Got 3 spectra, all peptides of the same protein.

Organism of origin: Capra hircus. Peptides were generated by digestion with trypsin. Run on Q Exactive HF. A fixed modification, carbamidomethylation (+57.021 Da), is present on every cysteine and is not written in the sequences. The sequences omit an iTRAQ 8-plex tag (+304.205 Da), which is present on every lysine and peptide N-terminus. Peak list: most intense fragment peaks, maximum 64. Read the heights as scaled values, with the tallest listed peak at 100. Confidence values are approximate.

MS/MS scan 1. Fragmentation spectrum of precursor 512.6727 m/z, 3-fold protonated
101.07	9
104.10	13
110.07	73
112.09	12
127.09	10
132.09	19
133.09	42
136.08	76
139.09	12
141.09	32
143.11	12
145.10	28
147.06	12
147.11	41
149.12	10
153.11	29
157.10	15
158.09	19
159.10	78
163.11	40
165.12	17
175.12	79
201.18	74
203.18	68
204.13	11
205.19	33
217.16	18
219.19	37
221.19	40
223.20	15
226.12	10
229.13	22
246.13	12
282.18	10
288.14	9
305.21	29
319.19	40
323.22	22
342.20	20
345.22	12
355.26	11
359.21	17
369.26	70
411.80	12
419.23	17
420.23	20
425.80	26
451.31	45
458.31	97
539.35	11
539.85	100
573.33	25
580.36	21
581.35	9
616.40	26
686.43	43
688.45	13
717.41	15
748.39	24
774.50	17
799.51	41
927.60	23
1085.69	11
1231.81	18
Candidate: KLLDIVAR
Conf.: confident
Assigned peaks:
112.09,R-17 immonium
158.09,y1-17
175.12,y1
229.13,y2-17
342.20,int(LLD)
345.22,y3
369.26,b1(2+)
425.80,b2(2+)
458.31,y4
539.85,b4(2+)
573.33,y5
686.43,y6
799.51,y7

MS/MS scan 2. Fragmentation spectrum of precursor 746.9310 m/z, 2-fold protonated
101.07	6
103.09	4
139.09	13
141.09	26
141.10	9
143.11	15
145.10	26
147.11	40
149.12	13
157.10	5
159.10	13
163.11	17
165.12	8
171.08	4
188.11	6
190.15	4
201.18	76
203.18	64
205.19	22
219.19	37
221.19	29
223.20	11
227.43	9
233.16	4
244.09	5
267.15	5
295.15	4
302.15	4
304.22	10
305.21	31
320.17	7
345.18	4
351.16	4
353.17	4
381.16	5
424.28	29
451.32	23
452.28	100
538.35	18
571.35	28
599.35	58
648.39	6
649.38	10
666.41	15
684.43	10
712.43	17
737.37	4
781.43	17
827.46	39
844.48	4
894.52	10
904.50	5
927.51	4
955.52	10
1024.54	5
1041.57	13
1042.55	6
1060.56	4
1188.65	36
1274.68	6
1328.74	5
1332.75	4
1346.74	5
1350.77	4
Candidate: FFIDQSK
Conf.: confident
Assigned peaks:
101.07,Q immonium
305.21,whole tag
424.28,a1
451.32,y1
452.28,b1
538.35,y2
571.35,a2
599.35,b2
648.39,y3-18
649.38,y3-17
666.41,y3
684.43,a3
712.43,b3
781.43,y4
827.46,b4
894.52,y5
927.51,a5
955.52,b5
1024.54,b6-18
1041.57,y6
1042.55,b6

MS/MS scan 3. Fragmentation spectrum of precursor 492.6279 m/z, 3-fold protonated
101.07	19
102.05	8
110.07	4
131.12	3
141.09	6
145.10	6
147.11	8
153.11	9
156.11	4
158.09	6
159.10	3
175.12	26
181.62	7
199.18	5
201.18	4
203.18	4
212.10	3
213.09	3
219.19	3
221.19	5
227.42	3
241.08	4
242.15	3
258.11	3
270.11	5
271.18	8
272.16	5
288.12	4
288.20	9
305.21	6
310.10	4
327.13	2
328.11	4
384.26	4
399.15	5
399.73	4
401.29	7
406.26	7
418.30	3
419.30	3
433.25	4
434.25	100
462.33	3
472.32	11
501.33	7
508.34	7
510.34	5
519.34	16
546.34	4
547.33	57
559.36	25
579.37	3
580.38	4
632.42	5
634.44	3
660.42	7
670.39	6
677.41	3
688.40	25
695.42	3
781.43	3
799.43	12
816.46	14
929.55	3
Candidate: ELLQESALIR
Conf.: confident
Assigned peaks:
101.07,Q immonium
102.05,E immonium
158.09,y1-17
175.12,y1
242.15,int(LQ)
258.11,int(QE)
270.11,int(ESA-18)
271.18,y2-17
272.16,int(SAL)
288.12,int(ESA)
288.20,y2
384.26,y3-17
399.73,y7-18(2+)
401.29,y3
406.26,a1
434.25,b1
472.32,y4
519.34,a2
547.33,b2
559.36,y5
632.42,a3
660.42,b3
670.39,y6-18
688.40,y6
799.43,y7-17
816.46,y7

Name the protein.
Heat shock protein 75 kDa, mitochondrial (TRAP1, A0A452FD38).

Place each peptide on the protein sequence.
KLLDIVAR (95-102), ELLQESALIR (402-411), FFIDQSK (424-430).

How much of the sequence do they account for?
The peptides cover 25 of the 703 residues, i.e. 4%.